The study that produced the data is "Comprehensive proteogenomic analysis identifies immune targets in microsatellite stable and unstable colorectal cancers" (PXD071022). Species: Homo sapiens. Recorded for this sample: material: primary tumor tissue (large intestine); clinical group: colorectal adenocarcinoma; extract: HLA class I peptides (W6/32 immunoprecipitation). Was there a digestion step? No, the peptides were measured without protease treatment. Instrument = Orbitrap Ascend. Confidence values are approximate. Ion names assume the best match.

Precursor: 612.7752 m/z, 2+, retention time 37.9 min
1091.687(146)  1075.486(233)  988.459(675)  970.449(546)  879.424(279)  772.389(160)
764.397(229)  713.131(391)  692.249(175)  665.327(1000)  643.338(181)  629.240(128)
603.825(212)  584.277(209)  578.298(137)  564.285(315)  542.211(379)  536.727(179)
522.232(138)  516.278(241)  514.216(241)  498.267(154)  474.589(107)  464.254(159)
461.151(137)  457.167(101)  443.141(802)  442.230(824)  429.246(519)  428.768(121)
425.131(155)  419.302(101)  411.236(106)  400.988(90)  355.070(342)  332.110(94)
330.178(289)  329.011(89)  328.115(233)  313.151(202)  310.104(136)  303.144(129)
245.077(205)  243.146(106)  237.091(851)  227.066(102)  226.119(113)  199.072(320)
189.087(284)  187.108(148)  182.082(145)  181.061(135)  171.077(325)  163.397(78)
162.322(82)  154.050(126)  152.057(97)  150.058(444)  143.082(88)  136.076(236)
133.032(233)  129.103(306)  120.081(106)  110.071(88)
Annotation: 150.06 [y1 +M], 237.09 [y2 +S], 464.25 [y4 +KV], 578.30 [y5 +N], 665.33 [y6 +S], 764.40 [y7 +V], 879.42 [y8 +D], 461.15 [b4], 988.46 [b9], 1075.49 [b10 +S], 199.07 [b2-H2O], 328.12 [b3-H2O], 443.14 [b4-H2O], 542.21 [b5-H2O], 629.24 [b6-H2O], 970.45 [b9-H2O], 189.09 [a2], 187.11 [int VS], 227.07 [int ED-H2O], 243.15 [int NK], 245.08 [int ED], 330.18 [int SNK], 332.11 [int SED], 429.25 [int VSNK]
Proposed peptide: ESEDVSNKVSM
Probability: 99%
PTMs: none
Formula: C48H81N13O22S
Monoisotopic mass: 1223.5340 Da
From protein: Syndecan-4 (SDC4, P31431)
Protein positions: 121-131
Species: Homo sapiens
Observed mass: 1223.536 Da
Stretches of unproven order: E1-E3, K8-V9